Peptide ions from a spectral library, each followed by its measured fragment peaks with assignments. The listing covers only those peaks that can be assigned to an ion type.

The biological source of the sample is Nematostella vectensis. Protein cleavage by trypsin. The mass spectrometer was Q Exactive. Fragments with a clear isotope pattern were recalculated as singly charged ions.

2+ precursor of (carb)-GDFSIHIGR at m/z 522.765
86.097	841	imm. L/I
101.035	90	b1
110.072	150	imm. H
120.081	999	imm. F
143.118	139	internal IG-CO
171.113	109	internal IG
175.119	76	y1
216.061	69	b2
232.140	131	y2
241.645	98	y4 2+
345.224	135	y3
432.150	84	b4-H2O
482.284	294	y4
595.369	96	y5
682.400	250	y6
829.470	133	y7
1044.521	103	parent
How sure: very likely, 85%

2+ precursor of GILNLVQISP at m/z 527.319
84.045	17	imm. Q-NH3
86.097	557	imm. L/I
101.071	28	imm. Q
116.071	999	y1
143.118	252	a2
171.113	90	b2
173.129	67	internal IS-CO
185.092	24	y2-H2O
201.122	21	internal IS
203.102	334	y2
214.155	14	internal QI-CO
228.134	178	internal LN
242.150	46	internal QI
284.195	17	b3
327.202	24	internal NLV
329.181	56	internal QIS
341.219	114	internal ILN
381.214	25	b4-NH3
398.240	47	b4
428.253	24	internal VQIS
455.261	18	internal NLVQ
511.323	47	b5
610.388	16	b6
721.425	18	b7-NH3
851.533	14	b8
How sure: near certain, 99%